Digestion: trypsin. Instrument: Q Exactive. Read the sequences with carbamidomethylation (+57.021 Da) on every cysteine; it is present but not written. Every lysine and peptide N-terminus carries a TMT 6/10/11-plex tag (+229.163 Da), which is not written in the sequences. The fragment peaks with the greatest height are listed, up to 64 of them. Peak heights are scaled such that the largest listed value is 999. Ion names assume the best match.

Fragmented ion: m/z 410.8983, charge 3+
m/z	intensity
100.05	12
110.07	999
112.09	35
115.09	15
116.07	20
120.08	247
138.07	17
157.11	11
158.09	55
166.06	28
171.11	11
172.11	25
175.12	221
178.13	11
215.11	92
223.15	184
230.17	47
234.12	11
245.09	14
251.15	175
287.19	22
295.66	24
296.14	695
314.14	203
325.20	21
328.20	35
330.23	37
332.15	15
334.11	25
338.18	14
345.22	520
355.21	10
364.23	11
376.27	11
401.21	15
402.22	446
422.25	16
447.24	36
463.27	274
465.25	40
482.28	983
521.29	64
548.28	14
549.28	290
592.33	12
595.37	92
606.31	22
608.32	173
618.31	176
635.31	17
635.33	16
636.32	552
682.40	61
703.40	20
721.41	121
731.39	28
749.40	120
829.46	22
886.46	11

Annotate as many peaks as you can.
175.12 = y1, 345.22 = y3, 482.28 = y4, 595.37 = y5, 682.40 = y6, 829.46 = y7, 287.19 = b1, 402.22 = b2, 549.28 = b3, 636.32 = b4, 749.40 = b5, 886.46 = b6, 157.11 = y1-H2O, 158.09 = y1-NH3, 215.11 = y2-NH3, 328.20 = y3-NH3, 465.25 = y4-NH3, 618.31 = b4-H2O, 731.39 = b5-H2O, 521.29 = a3, 608.32 = a4, 721.41 = a5, 171.11 = IG internal, 223.15 = IH-CO internal, 251.15 = IH internal, 338.18 = SIH internal, 364.23 = IHI internal, 110.07 = imm H, 112.09 = imm R-NH3, 120.08 = imm F, 230.17 = whole tag

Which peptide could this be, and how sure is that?
GDFSIHIGR (confidence 0.99)

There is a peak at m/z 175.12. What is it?
The identity of the m/z 175.12 peak is y1: the last residue (R), charge 1+.

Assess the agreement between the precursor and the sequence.
Error in ppm: +0.9 (calculated m/z 410.8979).